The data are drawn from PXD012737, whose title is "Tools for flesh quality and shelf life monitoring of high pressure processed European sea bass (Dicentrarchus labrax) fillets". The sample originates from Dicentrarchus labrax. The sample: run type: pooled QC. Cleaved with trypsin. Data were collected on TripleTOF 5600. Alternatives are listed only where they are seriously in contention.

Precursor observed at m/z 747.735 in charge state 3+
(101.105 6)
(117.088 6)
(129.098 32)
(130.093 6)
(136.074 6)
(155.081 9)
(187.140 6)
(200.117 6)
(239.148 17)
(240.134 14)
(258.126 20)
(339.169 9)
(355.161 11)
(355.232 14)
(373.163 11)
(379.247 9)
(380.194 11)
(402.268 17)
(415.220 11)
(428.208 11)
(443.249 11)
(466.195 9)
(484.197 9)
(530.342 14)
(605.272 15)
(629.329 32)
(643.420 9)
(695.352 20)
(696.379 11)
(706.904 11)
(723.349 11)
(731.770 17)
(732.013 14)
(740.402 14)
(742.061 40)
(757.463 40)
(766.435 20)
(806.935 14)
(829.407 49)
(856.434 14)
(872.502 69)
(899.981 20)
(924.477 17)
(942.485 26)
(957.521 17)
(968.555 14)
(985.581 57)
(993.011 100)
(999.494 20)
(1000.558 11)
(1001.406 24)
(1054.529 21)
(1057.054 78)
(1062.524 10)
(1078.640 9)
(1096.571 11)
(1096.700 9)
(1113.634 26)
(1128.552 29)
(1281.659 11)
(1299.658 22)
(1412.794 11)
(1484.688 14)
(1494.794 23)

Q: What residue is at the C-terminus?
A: K = lysine.

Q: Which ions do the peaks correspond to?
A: y4 530.34, y5 643.42, y6 757.46, y7 872.50, y8 985.58, y9 1113.63, y12 1412.79, y12++ 706.90, y14++ 806.94, y16++ 899.98, y18++ 993.01, y19++ 1057.05, b6 629.33, b8 829.41, b9 942.49, b10 999.49, b11 1128.55, b16++ 856.43, y8-NH3 968.56, b2-H2O 239.15, b2-NH3 240.13, b9-H2O 924.48, p-NH3+++ 742.06

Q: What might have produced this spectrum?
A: KQADSVAELGEQIDNLQRVK - 99%

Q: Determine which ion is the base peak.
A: That peak, m/z 993.011, is y18++: the last 18 residues (ADSVAELGEQIDNLQRVK), charge 2+.

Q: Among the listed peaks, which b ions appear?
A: b6, b8, b9, b10, b11 and b16.

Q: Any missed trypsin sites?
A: 2 (after K1 and R18).